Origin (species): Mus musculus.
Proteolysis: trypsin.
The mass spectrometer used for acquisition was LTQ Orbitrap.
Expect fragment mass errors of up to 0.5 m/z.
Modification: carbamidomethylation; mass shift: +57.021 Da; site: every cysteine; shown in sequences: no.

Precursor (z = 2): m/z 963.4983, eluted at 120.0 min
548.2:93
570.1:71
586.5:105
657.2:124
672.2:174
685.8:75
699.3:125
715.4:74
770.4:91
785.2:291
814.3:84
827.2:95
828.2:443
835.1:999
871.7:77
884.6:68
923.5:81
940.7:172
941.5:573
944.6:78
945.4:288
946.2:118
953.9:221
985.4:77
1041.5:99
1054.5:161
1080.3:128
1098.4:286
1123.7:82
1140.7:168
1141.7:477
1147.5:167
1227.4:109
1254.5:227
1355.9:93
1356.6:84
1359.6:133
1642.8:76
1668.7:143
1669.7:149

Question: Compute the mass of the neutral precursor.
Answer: It comes to 1924.982 Da, via (m/z − 1.00728) × 2.

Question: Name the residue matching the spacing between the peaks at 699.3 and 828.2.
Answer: Gap: 128.9 | Match: glutamate (E) | Residue mass: 129.0

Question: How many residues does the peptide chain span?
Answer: 17 residues long.

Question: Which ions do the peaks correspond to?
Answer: y8+ 941.5; y10+ 1141.7; y7+ 828.2; b7+ 785.2; b10+ 1098.4; y11+ 1254.5; b6+ 672.2; y9+ 1054.5; b15-H2O+ 1668.7; y6+ 699.3; b11+ 1227.4; b12+ 1356.6; b9+ 985.4; y15++ 871.7; y14+ 1642.8; y5+ 570.1

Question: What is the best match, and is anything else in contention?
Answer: AIVDCIISIIEENSESK(+6)
Probability correct: 0.99
Other candidates: none found